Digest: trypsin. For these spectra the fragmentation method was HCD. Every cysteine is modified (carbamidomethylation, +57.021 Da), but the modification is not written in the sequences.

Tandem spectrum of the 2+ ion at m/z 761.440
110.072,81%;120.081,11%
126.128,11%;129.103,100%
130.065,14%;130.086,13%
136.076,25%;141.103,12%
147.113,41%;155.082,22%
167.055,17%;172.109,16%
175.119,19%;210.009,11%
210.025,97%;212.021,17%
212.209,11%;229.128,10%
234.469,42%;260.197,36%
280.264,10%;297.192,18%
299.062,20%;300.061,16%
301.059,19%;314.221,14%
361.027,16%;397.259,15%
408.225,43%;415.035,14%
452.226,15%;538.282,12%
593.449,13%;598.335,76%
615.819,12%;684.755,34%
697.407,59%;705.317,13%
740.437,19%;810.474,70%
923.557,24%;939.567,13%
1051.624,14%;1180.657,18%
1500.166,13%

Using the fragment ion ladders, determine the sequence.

The 2+ precursor ion, m/z 761.440, has neutral mass 1520.865 Da.

y ladder (C-terminus first), start = water + proton (19.018):
y1 147.113: +128.095 = K
y2 260.197: +113.084 = L/I
y3 397.259: +137.062 = H
y? 598.335: +201.076 = a gap that may be N + S (this step gives no order)
y? 697.407: +99.072 = V
y? 810.474: +113.067 = L/I
y? 923.557: +113.083 = L/I
y? 1051.624: +128.067 = Q
y? 1180.657: +129.033 = E
From the last y ion to the intact peptide (MH+): 341.22 = residues left unassigned

b-ion ladder, read starting at the N-terminus, from a single proton (1.007):
b1 172.109: +171.102 = K with the terminal +43.01
b2 229.128: +57.019 = G

b 229.128 plus y 1180.657 differs from the neutral mass plus two protons by 113.10 = L/I

These singly charged ions give only part of the sequence: [Carbamyl]-KGLEQLLV<201.076>HLK. L is written for L/I.

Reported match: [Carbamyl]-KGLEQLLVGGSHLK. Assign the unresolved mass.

201.076 Da is GGS, whose residues add up to 201.075.
Total: 1520.867 Da calculated, 1520.865 Da from the precursor.

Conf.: 99%
Peak labels:
129.103: y(1)-H2O+
110.072: H immonium
598.335: y(6)+
810.474: y(8)+
697.407: y(7)+
147.113: y(1)+
260.197: y(2)+
923.557: y(9)+
1180.657: y(11)+
172.109: b(1)+
397.259: y(3)+
1051.624: y(10)+
314.221: a(3)+
130.086: y(1)-NH3+
229.128: b(2)+